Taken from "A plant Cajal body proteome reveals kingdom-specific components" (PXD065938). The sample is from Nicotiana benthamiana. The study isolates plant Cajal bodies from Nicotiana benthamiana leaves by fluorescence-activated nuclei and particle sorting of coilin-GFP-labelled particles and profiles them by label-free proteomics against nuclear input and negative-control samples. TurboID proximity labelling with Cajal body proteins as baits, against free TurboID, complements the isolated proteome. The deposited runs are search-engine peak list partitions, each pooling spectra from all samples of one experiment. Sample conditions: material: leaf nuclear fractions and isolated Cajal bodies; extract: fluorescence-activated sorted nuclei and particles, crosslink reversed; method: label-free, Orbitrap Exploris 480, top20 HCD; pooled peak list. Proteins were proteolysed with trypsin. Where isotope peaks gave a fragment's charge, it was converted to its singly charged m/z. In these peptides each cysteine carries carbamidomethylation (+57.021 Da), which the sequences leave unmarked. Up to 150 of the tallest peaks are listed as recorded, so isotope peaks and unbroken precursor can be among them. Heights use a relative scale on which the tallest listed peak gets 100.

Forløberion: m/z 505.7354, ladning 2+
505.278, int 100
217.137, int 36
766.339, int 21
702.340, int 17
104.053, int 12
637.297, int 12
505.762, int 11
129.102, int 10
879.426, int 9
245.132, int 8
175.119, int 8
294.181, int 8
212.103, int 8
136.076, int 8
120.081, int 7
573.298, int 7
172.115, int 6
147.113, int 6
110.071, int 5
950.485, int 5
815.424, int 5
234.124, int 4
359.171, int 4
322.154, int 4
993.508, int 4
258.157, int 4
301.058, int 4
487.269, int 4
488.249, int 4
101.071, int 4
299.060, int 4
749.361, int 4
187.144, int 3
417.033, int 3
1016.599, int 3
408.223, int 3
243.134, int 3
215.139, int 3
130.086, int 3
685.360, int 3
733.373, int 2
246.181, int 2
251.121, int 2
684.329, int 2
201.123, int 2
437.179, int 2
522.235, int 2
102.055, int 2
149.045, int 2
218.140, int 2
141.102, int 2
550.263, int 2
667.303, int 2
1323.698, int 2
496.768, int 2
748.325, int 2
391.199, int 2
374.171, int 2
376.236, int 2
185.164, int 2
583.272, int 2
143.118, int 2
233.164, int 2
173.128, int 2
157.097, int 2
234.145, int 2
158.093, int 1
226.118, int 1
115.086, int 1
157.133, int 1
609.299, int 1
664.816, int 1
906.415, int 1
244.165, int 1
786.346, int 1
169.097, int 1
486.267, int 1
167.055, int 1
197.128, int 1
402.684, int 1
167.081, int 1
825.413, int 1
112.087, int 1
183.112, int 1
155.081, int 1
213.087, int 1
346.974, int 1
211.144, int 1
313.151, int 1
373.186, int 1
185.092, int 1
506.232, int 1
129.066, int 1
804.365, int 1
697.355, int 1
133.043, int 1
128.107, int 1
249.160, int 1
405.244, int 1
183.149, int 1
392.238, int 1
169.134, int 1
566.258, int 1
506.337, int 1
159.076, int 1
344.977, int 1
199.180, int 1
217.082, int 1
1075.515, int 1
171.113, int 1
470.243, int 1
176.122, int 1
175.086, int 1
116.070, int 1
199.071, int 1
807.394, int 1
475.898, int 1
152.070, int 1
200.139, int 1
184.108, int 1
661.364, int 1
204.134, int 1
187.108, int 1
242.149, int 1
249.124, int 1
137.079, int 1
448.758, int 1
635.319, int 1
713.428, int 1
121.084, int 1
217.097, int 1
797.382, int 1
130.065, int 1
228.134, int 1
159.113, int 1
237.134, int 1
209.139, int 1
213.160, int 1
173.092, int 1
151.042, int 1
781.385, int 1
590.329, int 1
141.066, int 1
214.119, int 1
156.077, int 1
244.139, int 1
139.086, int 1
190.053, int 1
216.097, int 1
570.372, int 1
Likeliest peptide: MLESLDM[Oxidation]R [very strong]
PTMs: oxidation on M7
Bond coverage: 7 of 7
Stretches of unproven order: none
What each peak is:
ion	m/z
Imm-E	102.055
Imm-M	104.053
Imm-R-NH3	112.087
y1-NH3	158.093
y1	175.119
y1 13C	176.122
a2	217.137
a2 13C	218.140
b2	245.132
y2-CH4SO	258.157
y2	322.154
y3-CH4SO	373.186
b3	374.171
y3	437.179
y4-CH4SO	486.267
y4	550.263
y5-CH4SO	573.298
y5	637.297
y6-CH4SO	702.340
y6-H2O	748.325
y6	766.339
y7-CH4SO	815.424
y7	879.426